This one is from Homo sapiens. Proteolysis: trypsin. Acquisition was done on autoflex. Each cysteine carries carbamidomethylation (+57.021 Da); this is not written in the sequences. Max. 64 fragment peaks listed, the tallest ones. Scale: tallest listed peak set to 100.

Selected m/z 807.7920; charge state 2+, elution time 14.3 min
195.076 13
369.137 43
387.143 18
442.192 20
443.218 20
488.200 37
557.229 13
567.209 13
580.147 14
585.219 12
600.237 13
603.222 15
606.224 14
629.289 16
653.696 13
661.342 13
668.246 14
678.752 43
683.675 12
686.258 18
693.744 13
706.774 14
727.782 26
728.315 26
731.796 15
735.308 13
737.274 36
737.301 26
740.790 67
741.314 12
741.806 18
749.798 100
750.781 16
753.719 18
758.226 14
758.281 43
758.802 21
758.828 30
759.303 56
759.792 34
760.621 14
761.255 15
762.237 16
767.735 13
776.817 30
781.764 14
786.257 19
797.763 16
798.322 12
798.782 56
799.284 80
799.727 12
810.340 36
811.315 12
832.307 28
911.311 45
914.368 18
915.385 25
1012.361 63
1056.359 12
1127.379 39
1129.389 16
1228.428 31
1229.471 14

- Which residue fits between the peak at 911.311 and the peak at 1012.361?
  Here the gap is 101.050, a match for threonine (T) with its residue mass of 101.048.

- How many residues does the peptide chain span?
  The peptide is 14 residues long.

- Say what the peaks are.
  443.218 y4 | 629.289 y6 | 911.311 y8 | 1012.361 y9 | 1127.379 y10 | 1228.428 y11 | 678.752 y12++ | 387.143 b3 | 488.200 b4 | 603.222 b5 | 914.368 y9-H3PO4 | 369.137 b3-H2O | 585.219 b5-H2O | 686.258 b6-H2O | 758.802 prec-H3PO4++ | 798.782 prec-H2O++ | 799.284 prec-NH3++

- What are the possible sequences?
  EEQTDTS[Phospho]DGESVTH (95%)

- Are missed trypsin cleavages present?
  No.

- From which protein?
  Guanine nucleotide-binding protein-like 1 (GNL1, P36915), residues 45 to 58.